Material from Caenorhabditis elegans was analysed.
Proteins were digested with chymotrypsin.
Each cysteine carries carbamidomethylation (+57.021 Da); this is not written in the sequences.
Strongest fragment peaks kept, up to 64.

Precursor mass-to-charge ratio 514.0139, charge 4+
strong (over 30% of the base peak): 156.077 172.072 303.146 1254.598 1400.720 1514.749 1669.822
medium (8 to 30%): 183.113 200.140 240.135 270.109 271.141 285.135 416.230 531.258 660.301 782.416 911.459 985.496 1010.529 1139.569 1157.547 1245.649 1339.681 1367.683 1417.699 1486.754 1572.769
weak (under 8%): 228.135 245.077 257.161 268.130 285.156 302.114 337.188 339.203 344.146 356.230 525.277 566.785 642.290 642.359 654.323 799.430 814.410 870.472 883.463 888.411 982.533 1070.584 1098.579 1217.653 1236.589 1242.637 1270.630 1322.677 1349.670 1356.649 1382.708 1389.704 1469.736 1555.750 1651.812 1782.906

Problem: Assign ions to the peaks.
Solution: y1 +H (156.08), y2 +F (303.15), y3 +I (416.23), y4 +D (531.26), y5 +E (660.30), y7 +EV (888.41), y11 (1400.72), y13 +GD (1572.77), y14 +P (1669.82), y15 +L (1782.91), b3 +VGN (271.14), y2-H2O (285.14), y5-H2O (642.29), y11-H2O (1382.71), y13-NH3 (1555.75), y14-H2O (1651.81), int GN (172.07), int NL-CO (200.14), int NL (228.14), int ED (245.08), int PGD (270.11), int GNL (285.16), int VED (344.15), int PGDVR (525.28), int PGDVRE (654.32)

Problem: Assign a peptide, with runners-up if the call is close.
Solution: {"VGNLPGDVREKEVEDIFH": "confident, 99%"}

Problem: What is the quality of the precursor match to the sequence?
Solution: With a calculated m/z of 514.0142, the error comes to -0.5 ppm.